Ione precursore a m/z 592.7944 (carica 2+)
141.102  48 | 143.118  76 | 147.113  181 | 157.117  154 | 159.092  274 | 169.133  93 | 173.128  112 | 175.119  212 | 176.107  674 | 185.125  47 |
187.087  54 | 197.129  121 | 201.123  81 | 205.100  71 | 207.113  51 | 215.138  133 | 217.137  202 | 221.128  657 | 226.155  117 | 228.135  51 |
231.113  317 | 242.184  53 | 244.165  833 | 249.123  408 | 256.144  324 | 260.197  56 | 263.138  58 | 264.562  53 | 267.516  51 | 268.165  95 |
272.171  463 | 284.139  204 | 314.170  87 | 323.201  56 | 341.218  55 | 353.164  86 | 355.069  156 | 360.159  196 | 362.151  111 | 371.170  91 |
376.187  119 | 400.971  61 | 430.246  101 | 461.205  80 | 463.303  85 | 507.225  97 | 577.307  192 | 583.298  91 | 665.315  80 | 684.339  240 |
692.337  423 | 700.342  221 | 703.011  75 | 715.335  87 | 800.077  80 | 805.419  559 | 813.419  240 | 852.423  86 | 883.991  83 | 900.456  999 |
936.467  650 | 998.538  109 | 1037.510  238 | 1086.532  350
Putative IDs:
1) FTMIDFWPK: 0.99
Modifications: none
Monoisotopic mass: 1183.5736 Da
Intensity explained: 44%
Cleavages seen: 8 of 8
Residues the ladder does not order: none
Fragment ions:
m/z 147.11: y1+
m/z 159.09: imm. W
m/z 221.13: a2+
m/z 226.16: y2-H2O+
m/z 231.11: b2-H2O+
m/z 244.17: y2+
m/z 249.12: b2+
m/z 360.16: int. MID
m/z 362.15: b3-H2O+
m/z 376.19: int. IDF
m/z 430.25: y3+
m/z 461.21: int. TMID
m/z 507.23: int. MIDF
m/z 577.31: y4+
m/z 692.34: y5+
m/z 805.42: y6+
m/z 936.47: y7+
m/z 1037.51: y8+

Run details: The sample is from Arabidopsis thaliana. The sample: strain: PSB-D; material: cell suspension culture. Protease for the digest: trypsin. These spectra were measured on Q Exactive.